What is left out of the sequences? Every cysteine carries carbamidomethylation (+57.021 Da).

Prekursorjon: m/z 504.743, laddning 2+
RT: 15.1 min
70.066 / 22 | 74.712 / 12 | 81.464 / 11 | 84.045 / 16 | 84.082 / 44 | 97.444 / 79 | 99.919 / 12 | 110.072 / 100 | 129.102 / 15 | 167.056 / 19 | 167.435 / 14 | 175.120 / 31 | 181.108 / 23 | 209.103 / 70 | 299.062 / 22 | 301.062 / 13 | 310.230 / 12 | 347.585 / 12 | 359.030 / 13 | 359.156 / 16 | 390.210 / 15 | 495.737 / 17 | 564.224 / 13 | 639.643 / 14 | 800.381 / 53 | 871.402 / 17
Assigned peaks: y1 at 175.12 | y3 at 390.21 | y6 at 800.38 | b2 at 209.10 | a2 at 181.11 | precursor-H2O++ at 495.74 | imm. Q-NH3 at 84.05 | imm. H at 110.07
Candidate peptides:
* HACHLSQR, 80%

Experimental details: Organism(s): Mus musculus. Protease used: trypsin. MS2 spectra: HCD, acquired on Q Exactive Plus.